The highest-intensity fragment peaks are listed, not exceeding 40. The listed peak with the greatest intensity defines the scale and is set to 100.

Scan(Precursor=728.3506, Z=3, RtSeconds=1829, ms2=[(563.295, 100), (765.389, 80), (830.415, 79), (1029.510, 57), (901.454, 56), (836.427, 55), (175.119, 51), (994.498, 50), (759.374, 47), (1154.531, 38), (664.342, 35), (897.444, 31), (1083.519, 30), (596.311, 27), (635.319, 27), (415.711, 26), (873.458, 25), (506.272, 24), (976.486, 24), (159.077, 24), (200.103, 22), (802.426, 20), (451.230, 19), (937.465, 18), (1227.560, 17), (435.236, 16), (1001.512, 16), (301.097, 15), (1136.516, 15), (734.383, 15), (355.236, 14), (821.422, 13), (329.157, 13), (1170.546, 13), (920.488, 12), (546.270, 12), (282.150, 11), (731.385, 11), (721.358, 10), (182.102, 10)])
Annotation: 175.119 = y1, 563.295 = y5, 282.150 = y5^2, 664.342 = y6, 765.389 = y7, 836.427 = y8, 937.465 = y9, 994.498 = y10, 1154.531 = y11, 329.157 = b3, 596.311 = b6, 759.374 = b7, 830.415 = b8, 415.711 = b8^2, 901.454 = b9, 451.230 = b9^2, 1029.510 = b10, 546.270 = y5-NH3, 976.486 = y10-H2O, 1136.516 = y11-H2O, 731.385 = a7, 802.426 = a8, 873.458 = a9, 1001.512 = a10, 159.077 = int GT, 200.103 = int AQ
Top hit: DGRPVAYAAQC[Carbamidomethyl]GTATTPAGYR, 0.99
Theoretical neutral mass: 2182.0226 Da
Precursor mass error: +3.4 ppm
Intensity explained: 79%
Precursor neutral mass: 2182.030 Da

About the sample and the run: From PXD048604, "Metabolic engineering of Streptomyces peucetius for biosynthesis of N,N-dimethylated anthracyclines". The sample was sourced from Streptomyces peucetius subsp. caesius. Protease for the digest: trypsin. The fragmentation method was HCD, and the measurements were made on Q Exactive HF.